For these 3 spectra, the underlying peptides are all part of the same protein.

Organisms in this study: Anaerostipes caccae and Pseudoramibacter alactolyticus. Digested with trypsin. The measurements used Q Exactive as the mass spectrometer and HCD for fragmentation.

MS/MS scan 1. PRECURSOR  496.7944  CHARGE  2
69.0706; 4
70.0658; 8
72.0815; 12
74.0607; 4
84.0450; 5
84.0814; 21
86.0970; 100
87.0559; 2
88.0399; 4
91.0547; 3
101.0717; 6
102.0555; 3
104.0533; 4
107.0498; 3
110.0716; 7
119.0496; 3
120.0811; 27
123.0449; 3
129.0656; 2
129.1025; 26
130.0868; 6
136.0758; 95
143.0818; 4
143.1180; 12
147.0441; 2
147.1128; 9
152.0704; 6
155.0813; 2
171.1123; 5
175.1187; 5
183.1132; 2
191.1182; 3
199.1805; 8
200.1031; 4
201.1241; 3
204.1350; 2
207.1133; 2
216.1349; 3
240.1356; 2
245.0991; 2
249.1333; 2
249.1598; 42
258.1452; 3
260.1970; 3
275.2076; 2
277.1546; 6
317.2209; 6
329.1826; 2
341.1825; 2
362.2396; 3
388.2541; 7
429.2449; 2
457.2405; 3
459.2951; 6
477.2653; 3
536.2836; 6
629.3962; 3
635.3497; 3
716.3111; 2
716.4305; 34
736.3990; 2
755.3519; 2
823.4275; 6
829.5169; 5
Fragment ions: 84.0814 = imm K-NH3; 86.0970 = imm L/I; 101.0717 = internal AG-CO; 129.0656 = internal AG; 129.1025 = y1-H2O; 130.0868 = y1-NH3; 136.0758 = imm Y; 143.0818 = internal AA; 147.1128 = y1; 183.1132 = internal LS-H2O; 200.1031 = internal AAG; 201.1241 = internal LS; 249.1598 = a2; 260.1970 = y2; 277.1546 = b2; 317.2209 = y3; 329.1826 = internal SGIA; 388.2541 = y4; 459.2951 = y5; 629.3962 = y7; 716.4305 = y8; 829.5169 = y9
Rank 1: YLSGIAAGLK
Assignment confidence: confident, 99%
Likely also present: GISTVVFDR, charge 2, m/z 497.27; its peaks: 171.1123 = b2; 175.1187 = y1; 258.1452 = b3; 536.2836 = y4; 635.3497 = y5; 736.3990 = y6; 823.4275 = y7

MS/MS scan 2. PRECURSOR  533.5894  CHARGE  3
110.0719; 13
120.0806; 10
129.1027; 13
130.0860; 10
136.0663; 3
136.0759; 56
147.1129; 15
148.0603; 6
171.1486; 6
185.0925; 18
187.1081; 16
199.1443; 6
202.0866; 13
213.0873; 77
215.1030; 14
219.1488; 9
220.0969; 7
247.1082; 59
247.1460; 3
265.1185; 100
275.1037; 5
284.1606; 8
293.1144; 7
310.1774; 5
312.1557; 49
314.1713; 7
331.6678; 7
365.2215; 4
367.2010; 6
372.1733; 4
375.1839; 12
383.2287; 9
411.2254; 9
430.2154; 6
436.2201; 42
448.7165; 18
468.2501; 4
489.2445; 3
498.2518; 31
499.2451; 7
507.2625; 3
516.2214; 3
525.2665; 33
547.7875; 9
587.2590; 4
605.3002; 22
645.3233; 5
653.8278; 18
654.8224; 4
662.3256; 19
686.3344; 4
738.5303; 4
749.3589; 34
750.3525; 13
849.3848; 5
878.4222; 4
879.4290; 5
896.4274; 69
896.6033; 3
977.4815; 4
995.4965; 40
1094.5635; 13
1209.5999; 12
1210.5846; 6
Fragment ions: 110.0719 = imm H; 120.0806 = imm F; 129.1027 = y1-H2O; 130.0860 = y1-NH3; 136.0759 = imm Y; 147.1129 = y1; 171.1486 = internal VV-CO; 185.0925 = internal PD-CO; 187.1081 = internal DV-CO; 199.1443 = internal VV; 213.0873 = internal PD; 215.1030 = internal DV; 219.1488 = internal VF-CO; 247.1460 = internal VF; 265.1185 = a2; 275.1037 = b2-H2O; 293.1144 = b2; 310.1774 = y2; 312.1557 = internal PDV; 314.1713 = internal DVV; 331.6678 = y6 2+; 367.2010 = y3; 375.1839 = y7 2+; 411.2254 = internal PDVV; 436.2201 = y12 3+; 448.7165 = y8 2+; 468.2501 = y4; 489.2445 = y9-H2O 2+; 498.2518 = y9 2+; 507.2625 = y5-H2O; 525.2665 = y5; 547.7875 = y10 2+; 605.3002 = y11 2+; 645.3233 = internal PDVVFS; 653.8278 = y12 2+; 662.3256 = y6; 749.3589 = y7; 878.4222 = y8-H2O; 896.4274 = y8; 977.4815 = y9-H2O; 995.4965 = y9; 1094.5635 = y10; 1209.5999 = y11
Rank 1: EYPDVVFSHGTGYK
Assignment confidence: confident, 99%

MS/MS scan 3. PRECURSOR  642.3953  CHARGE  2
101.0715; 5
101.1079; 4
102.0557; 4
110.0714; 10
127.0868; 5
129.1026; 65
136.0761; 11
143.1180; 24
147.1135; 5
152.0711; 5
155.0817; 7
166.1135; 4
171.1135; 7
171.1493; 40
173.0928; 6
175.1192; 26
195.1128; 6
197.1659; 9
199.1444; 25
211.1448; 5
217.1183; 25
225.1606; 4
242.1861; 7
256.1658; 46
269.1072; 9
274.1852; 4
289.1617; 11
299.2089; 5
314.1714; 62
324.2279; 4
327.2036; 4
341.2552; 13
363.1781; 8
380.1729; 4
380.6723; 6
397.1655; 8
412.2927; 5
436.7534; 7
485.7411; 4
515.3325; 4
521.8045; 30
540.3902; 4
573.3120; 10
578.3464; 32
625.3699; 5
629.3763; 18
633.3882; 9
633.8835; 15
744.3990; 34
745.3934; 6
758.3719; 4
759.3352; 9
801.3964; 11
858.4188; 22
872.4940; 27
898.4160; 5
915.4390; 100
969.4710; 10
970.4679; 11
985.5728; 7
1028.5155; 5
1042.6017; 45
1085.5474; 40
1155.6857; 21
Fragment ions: 101.0715 = imm Q; 101.1079 = a1; 175.1192 = y1; 225.1606 = b2-NH3; 242.1861 = b2; 274.1852 = y2; 299.2089 = b3; 412.2927 = b4; 436.7534 = y7 2+; 515.3325 = y4; 521.8045 = y9 2+; 540.3902 = b5; 578.3464 = y10 2+; 629.3763 = y5; 633.3882 = p-H2O 2+; 633.8835 = p-NH3 2+; 744.3990 = y6; 872.4940 = y7; 985.5728 = y8; 1042.6017 = y9; 1155.6857 = y10
Rank 1: KLGLKDNQIVR
Assignment confidence: confident, 99%

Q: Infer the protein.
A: Basic membrane protein (ANACAC_00400, B0MA26, Anaerostipes caccae).

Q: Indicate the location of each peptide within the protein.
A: KLGLKDNQIVR (114-124), EYPDVVFSHGTGYK (168-181), YLSGIAAGLK (199-208).

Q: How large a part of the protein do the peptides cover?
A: Out of 420 residues, 35; that is 8%.